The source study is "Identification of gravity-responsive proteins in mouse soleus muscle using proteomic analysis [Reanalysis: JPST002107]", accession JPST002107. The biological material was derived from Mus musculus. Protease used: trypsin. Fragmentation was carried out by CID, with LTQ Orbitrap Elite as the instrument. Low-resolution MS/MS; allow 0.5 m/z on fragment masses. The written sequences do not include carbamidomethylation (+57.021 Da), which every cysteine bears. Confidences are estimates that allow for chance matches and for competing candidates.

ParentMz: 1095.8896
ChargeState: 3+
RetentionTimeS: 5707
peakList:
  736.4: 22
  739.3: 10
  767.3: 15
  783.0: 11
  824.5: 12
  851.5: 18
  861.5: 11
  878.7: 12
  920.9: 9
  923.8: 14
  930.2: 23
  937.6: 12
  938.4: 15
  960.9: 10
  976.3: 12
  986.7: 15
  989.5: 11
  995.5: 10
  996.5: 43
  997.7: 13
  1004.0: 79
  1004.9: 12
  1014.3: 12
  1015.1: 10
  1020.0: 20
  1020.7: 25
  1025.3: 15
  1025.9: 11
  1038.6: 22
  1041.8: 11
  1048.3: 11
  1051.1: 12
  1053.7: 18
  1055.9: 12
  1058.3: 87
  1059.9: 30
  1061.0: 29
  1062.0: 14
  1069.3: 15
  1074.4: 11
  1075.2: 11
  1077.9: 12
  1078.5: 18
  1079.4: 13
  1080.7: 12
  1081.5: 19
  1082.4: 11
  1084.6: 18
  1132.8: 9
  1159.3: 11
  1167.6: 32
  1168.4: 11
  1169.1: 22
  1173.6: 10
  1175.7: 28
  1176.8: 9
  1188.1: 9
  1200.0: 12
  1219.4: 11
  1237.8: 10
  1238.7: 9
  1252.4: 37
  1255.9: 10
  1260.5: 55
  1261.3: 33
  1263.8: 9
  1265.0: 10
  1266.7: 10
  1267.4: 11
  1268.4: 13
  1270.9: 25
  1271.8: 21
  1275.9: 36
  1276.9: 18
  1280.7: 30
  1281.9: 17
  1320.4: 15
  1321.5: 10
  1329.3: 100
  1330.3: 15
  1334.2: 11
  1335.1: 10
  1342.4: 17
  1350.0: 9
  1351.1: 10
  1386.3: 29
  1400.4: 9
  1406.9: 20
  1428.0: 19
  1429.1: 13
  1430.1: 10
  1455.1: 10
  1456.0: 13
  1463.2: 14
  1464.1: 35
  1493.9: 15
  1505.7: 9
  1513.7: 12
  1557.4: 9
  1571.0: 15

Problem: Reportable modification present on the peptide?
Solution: Nope.

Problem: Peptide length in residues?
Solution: 29 residues in total.

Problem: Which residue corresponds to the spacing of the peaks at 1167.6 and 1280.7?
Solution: The match is leucine or isoleucine (L/I): gap 113.1, residue mass 113.1.

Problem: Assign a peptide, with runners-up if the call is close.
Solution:
* DLAGCIHGLSNVKLNEHFLNTTDFLDTIK, probability 99%

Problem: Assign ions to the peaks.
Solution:
- 1004.0: b(18)^2
- 1260.5: y(22)^2
- 996.5: y(26)^3 or a(10)
- 1275.9: b(23)^2
- 1167.6: y(10)
- 1059.9: b(19)^2
- 1280.7: y(11)
- 930.2: b(17)^2
- 736.4: y(6)
- 1428.0: y(12)
- 1053.7: y(9)
- 851.5: y(7)
- 1281.9: y(11) M+1
- 767.3: b(7)
- 1493.9: y(26)^2
- 1025.3: y(17)^2
- 1463.2: b(26)^2
- 1429.1: y(12) M+1
- 824.5: b(8)
- 937.6: b(9)
- 861.5: b(16)^2
- 1237.8: b(12)
- 1238.7: b(12) M+1

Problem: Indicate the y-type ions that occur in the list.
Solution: y6, y7, y9, y10, y11, y12, y17, y22 and y26.